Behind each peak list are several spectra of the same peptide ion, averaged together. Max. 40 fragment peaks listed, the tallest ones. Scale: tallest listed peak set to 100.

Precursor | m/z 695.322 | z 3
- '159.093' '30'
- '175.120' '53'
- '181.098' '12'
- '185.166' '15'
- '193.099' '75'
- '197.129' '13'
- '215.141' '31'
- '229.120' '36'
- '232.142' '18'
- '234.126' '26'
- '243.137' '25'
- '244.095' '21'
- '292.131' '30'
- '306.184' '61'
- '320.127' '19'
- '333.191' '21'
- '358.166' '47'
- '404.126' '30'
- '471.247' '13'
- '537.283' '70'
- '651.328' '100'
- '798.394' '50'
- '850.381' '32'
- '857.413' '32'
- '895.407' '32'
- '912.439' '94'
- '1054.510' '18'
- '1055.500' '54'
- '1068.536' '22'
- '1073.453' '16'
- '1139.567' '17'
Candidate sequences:
  LDELC(+57.02)QDAAGVNFNGFASR 0.99
Monoisotopic mass: 2082.9429 Da; Explained intensity: 60%; Residues whose order the peaks leave open: L1-D2, C5-A8, G10-V11, G15-F16, A17-S18
Explained peaks:
175.120	y(1)
215.141	int. EL-28
229.120	b(2)
243.137	int. EL
244.095	int. QD
333.191	y(3)
358.166	b(3)
404.126	int. C(+57.02)QD
471.247	b(4)
537.283	y(5)
651.328	y(6)
798.394	y(7)
895.407	y(8)-17
912.439	y(8)
1068.536	y(10)
1139.567	y(11)

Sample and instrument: The sample was obtained from Escherichia coli. Fragmentation = HCD.